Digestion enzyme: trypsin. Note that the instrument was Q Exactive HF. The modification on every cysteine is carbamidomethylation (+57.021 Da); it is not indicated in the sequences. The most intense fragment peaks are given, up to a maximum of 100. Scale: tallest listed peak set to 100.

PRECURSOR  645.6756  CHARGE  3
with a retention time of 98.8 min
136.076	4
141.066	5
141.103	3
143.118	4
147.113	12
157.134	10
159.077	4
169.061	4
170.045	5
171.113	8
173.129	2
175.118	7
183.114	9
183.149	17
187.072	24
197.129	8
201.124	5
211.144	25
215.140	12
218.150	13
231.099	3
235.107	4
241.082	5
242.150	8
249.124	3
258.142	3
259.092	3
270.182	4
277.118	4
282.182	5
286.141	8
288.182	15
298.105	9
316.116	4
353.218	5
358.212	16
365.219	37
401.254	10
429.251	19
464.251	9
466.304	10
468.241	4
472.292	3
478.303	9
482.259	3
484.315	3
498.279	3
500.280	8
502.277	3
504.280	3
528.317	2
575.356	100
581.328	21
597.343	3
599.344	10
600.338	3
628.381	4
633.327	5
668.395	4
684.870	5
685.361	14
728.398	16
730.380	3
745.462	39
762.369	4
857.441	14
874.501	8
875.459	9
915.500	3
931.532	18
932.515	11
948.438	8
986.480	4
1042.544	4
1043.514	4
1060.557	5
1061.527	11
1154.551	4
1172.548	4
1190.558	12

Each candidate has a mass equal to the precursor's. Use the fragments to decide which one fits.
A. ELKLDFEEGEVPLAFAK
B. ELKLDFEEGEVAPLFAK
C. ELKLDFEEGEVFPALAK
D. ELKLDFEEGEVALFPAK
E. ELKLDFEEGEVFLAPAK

Final answer: B, ELKLDFEEGEVAPLFAK. The matched b and y ions number 13 for A, 16 for B, 11 for C, 13 for D and 11 for E.

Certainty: 0.99
Identified fragments: [(147.113, "y1+ +K"), (218.150, "y2+ +A"), (365.219, "y3+ +F"), (183.114, "y3++"), (478.303, "y4+ +L"), (575.356, "y5+ +P"), (288.182, "y5++"), (745.462, "y7+ +VA"), (874.501, "y8+ +E"), (931.532, "y9+ +G"), (1060.557, "y10+ +E"), (484.315, "b4+"), (599.344, "b5+ +D"), (875.459, "b7+ +FE"), (1061.527, "b9+ +EG"), (1190.558, "b10+ +E"), (201.124, "y2-NH3+"), (1042.544, "y10-H2O+"), (353.218, "b3-H2O+"), (466.304, "b4-H2O+"), (581.328, "b5-H2O+"), (728.398, "b6-H2O+"), (857.441, "b7-H2O+"), (986.480, "b8-H2O+"), (1043.514, "b9-H2O+"), (1172.548, "b10-H2O+"), (215.140, "a2+"), (143.118, "int VA-CO"), (159.077, "int EG-CO"), (169.061, "int EG-H2O"), (171.113, "int VA"), (183.149, "int PL-CO"), (187.072, "int EG"), (211.144, "int PL"), (231.099, "int EE-CO"), (241.082, "int EE-H2O"), (249.124, "int FE-CO"), (259.092, "int EE"), (277.118, "int FE"), (282.182, "int APL"), (286.141, "int GEV"), (298.105, "int EEG-H2O"), (316.116, "int EEG"), (358.212, "int PLF"), (429.251, "int APLF"), (504.280, "int KLDF")]